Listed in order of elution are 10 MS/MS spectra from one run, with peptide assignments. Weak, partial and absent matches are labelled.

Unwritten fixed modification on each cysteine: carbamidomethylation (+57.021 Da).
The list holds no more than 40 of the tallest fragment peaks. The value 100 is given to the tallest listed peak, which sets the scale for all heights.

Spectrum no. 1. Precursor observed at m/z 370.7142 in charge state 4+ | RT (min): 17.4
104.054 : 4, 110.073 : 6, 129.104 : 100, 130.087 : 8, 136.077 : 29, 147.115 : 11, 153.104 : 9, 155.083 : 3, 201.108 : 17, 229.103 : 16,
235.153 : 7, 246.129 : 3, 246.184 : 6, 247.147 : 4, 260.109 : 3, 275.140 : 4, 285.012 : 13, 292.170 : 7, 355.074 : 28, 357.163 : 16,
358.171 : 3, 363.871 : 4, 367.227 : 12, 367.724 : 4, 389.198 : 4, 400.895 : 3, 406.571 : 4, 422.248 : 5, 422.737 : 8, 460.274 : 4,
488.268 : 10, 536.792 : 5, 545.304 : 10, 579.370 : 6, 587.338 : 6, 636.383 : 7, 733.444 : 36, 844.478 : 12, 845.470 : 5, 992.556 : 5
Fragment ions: 147.115 is y1 +K, 246.184 is y2 +V, 579.370 is y5 +PHV, 636.383 is y6 +G, 733.444 is y7 +P, 367.227 is y7²⁺, 992.556 is y9 +MQ, 545.304 is y10²⁺ +P, 363.871 is y10³⁺, 406.571 is y11³⁺ +K, 129.104 is y1-H2O, 130.087 is y1-NH3, 844.478 is y8-NH3, 422.737 is y8-NH3²⁺, 488.268 is y9-NH3²⁺, 536.792 is y10-NH3²⁺, 357.163 is internal PMQ, 389.198 is internal PGPH, 587.338 is internal PGPHVV, 104.054 is immonium M, 110.073 is immonium H, 136.077 is immonium Y
Proposed sequence: VYKPMQPGPHVVK, 99%
Precursor mass error: +14.1 ppm; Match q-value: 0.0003

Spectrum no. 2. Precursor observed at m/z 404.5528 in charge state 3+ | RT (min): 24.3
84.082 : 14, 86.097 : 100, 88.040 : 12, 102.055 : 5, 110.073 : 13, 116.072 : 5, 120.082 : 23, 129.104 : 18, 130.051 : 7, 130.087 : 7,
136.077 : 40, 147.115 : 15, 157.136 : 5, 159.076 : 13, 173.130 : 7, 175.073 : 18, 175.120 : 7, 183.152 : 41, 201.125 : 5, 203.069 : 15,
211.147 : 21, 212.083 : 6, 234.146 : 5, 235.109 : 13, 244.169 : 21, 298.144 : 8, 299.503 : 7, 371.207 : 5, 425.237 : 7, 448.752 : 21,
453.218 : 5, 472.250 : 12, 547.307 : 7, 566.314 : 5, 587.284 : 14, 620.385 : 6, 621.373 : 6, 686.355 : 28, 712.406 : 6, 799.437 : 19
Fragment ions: 147.115 is y1 +K, 234.146 is y2 +S, 371.207 is y3 +H, 472.250 is y4 +T, 587.284 is y5 +D, 686.355 is y6 +V, 799.437 is y7 +L, 448.752 is y8²⁺ +P, 299.503 is y8³⁺, 203.069 is b2 +DS, 129.104 is y1-H2O, 130.087 is y1-NH3, 298.144 is b3-H2O, 88.040 is a1, 175.073 is a2, 173.130 is internal SL-CO, 183.152 is internal LP-CO, 201.125 is internal SL, 211.147 is internal LP, 84.082 is immonium K-NH3, 86.097 is immonium L/I, 110.073 is immonium H
Proposed sequence: DSLPLVDTHSK, 99%
Precursor mass error: +14.2 ppm; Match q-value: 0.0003

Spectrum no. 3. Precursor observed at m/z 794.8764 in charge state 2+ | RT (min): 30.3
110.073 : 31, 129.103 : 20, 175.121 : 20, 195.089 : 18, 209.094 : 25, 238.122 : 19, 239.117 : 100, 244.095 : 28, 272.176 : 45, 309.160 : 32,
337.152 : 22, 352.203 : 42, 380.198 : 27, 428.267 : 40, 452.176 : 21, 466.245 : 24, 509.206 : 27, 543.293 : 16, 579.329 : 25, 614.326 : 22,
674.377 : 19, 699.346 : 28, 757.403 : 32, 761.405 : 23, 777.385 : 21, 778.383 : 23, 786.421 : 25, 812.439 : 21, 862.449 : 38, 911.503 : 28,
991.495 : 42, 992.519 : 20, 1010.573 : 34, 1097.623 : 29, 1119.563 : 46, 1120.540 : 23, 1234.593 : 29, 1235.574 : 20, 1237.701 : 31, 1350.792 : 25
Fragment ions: 175.121 is y1 +R, 272.176 is y2 +P, 428.267 is y4 +GV, 543.293 is y5 +D, 614.326 is y6 +A, 761.405 is y7 +F, 862.449 is y8 +T, 991.495 is y9 +E, 1119.563 is y11 +GA, 1234.593 is y12 +D, 209.094 is b2-H2O, 337.152 is b4-H2O, 452.176 is b5-H2O, 509.206 is b6-H2O, 244.095 is internal GAD
Proposed sequence: EPGADGAETFADGVPR, 99%
Precursor mass error: +13.7 ppm; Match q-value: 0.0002

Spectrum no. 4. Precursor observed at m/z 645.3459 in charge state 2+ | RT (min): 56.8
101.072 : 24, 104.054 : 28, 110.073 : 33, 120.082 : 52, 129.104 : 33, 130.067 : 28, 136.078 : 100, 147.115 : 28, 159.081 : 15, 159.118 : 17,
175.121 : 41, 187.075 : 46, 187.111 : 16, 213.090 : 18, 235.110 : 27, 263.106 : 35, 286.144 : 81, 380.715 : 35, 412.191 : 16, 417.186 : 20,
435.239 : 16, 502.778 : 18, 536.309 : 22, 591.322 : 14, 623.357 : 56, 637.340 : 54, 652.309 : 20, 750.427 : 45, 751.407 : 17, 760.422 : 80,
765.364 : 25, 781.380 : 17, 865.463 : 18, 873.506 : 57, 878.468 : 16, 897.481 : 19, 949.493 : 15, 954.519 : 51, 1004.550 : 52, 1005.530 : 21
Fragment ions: 175.121 is y1 +R, 623.357 is y5, 760.422 is y6 +H, 380.715 is y6²⁺, 873.506 is y7 +L, 1004.550 is y8 +M, 502.778 is y8²⁺, 187.075 is b2 +DA, 286.144 is b3 +V, 417.186 is b4 +M, 159.081 is a2, 235.110 is internal SF, 104.054 is immonium M, 110.073 is immonium H, 120.082 is immonium F
Proposed sequence: DAVMLHSFTLR, 99%
Precursor mass error: +13.5 ppm; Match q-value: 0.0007

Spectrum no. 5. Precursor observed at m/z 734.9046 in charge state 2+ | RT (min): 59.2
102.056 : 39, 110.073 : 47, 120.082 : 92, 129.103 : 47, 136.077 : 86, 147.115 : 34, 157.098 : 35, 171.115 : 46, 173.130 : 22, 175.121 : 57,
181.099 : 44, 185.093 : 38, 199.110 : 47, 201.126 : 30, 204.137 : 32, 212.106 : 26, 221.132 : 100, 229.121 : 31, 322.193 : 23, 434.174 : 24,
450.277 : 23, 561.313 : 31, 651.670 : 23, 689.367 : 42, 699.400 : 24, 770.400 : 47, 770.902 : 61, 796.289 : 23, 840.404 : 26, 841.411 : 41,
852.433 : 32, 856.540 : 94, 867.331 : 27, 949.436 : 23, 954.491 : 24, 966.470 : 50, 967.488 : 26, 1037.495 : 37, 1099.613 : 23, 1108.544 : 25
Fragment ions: 147.115 is y1 +K, 204.137 is y2 +G, 450.277 is y4 +FV, 856.540 is y8, 185.093 is b2 +SP, 129.103 is y1-H2O, 157.098 is a2, 102.056 is immonium E, 120.082 is immonium F
Proposed sequence: SPNANEPPLVFVGK, 90%
Precursor mass error: +15.3 ppm; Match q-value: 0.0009

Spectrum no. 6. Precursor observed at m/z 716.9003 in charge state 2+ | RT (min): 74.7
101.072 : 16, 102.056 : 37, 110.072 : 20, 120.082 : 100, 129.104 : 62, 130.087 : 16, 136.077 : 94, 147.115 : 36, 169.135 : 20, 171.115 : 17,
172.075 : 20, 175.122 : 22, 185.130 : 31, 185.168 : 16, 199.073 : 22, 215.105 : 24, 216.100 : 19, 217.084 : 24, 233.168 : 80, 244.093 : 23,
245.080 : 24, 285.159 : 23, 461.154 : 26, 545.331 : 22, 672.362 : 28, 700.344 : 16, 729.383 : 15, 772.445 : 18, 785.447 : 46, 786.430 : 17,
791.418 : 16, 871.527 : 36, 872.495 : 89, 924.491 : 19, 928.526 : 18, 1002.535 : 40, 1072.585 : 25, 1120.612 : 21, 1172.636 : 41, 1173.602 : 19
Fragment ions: 147.115 is y1 +K, 545.331 is y5, 772.445 is y7 +NI, 871.527 is y8 +V, 1172.636 is y11 +DEG, 129.104 is y1-H2O, 130.087 is y1-NH3, 233.168 is a2, 285.159 is internal NIG, 102.056 is immonium E, 120.082 is immonium F
Proposed sequence: FIDEGVNIGLEVK, 75%

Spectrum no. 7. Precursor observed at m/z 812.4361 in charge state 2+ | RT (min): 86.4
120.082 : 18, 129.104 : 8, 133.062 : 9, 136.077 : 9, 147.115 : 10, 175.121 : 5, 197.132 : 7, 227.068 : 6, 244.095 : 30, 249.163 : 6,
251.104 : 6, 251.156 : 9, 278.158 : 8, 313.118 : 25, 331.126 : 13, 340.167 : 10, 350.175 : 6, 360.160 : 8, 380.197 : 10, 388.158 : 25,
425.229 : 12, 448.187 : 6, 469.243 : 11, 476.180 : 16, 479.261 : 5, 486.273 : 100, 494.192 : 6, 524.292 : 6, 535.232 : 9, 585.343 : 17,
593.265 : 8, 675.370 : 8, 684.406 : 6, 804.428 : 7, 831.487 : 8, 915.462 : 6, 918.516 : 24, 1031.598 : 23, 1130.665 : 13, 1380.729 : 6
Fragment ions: 147.115 is y1 +K, 486.273 is y4 +PNQ, 585.343 is y5 +V, 684.406 is y6 +V, 831.487 is y7 +F, 918.516 is y8 +S, 1031.598 is y9 +I, 1130.665 is y10 +V, 244.095 is b2 +DQ, 331.126 is b3 +S, 494.192 is b4 +Y, 593.265 is b5 +V, 129.104 is y1-H2O, 469.243 is y4-NH3, 227.068 is b2-NH3, 313.118 is b3-H2O, 476.180 is b4-H2O, 197.132 is internal VP, 251.104 is internal SY, 340.167 is internal PNQ, 350.175 is internal SYV, 120.082 is immonium F, 136.077 is immonium Y
Proposed sequence: DQSYVISFVVPNQK, 99%
Precursor mass error: +16.8 ppm; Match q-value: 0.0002

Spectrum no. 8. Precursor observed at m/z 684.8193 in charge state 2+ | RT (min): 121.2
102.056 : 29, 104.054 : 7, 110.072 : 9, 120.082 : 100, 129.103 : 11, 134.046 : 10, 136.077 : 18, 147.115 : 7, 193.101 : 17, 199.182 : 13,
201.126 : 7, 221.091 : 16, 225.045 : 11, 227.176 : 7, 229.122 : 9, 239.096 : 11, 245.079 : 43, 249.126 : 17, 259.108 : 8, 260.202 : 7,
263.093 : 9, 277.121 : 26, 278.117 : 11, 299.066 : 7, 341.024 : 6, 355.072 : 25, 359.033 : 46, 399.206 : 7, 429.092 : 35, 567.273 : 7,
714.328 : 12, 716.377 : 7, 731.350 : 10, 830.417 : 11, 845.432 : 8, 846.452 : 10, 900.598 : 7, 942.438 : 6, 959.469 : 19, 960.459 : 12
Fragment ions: 134.046 is y1 +D, 731.350 is b7, 830.417 is b8 +V, 959.469 is b9 +E, 245.079 is y2-H2O, 714.328 is b7-NH3, 942.438 is b9-NH3, 102.056 is immonium E, 120.082 is immonium F
Proposed sequence: NPPGFAFVEFED, 80%

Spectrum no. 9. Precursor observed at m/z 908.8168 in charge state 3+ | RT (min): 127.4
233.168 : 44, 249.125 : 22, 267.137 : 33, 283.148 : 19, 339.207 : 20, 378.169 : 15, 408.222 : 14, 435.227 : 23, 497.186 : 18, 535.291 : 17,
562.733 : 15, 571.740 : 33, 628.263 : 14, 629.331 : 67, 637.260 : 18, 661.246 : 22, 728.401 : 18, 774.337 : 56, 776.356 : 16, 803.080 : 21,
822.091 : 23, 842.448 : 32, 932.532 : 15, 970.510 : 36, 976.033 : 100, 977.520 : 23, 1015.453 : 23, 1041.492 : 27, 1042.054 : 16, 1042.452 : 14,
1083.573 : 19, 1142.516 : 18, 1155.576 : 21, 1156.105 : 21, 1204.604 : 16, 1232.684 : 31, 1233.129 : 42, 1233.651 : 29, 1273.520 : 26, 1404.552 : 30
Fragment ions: 408.222 is y3 +NFK, 976.033 is y17²⁺, 1155.576 is y21²⁺, 803.080 is y22³⁺ +P, 822.091 is y23³⁺ +G, 1204.604 is b12, 233.168 is a2
Proposed sequence: FIGPGGNMPGYLRPETAQGIFLNFK, 45%

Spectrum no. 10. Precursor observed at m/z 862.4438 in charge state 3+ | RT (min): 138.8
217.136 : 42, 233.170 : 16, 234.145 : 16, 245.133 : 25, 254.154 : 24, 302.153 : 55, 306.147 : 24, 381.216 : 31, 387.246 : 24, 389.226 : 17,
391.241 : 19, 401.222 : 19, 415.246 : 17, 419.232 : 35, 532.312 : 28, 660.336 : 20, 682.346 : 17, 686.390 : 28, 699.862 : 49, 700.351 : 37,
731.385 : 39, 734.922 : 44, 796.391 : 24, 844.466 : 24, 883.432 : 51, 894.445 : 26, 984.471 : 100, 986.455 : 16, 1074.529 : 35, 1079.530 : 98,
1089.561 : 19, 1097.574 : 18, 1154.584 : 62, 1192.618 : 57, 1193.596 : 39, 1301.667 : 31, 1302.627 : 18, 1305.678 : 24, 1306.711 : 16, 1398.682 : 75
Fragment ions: 234.145 is y2 +SK, 381.216 is y3 +F, 682.346 is y6 +SDV, 796.391 is y7 +N, 883.432 is y8 +S, 984.471 is y9 +T, 1097.574 is y10 +I, 1154.584 is y11 +G, 1301.667 is y12 +F, 1398.682 is y13 +P, 699.862 is y13²⁺, 389.226 is b3 +FLQ, 660.336 is b6 +AAE, 731.385 is b7 +A, 844.466 is b8 +I, 1074.529 is b10 +DD, 1079.530 is y10-H2O, 233.170 is a2, 217.136 is internal PF-CO, 245.133 is internal PF, 302.153 is internal PFG, 419.232 is internal FGIT
Proposed sequence: FLQAAEAIDDIPFGITSNSDVFSK, 99%
Precursor mass error: +15.4 ppm; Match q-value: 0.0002

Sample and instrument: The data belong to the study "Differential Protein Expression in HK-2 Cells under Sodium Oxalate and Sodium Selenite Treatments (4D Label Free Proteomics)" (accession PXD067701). The sample was obtained from Homo sapiens. Sample details: strain: HK-2; material: cells; treatment: sodium oxalate. The peptides come from proteins digested with trypsin. Instrument = Q Exactive; fragmentation = HCD.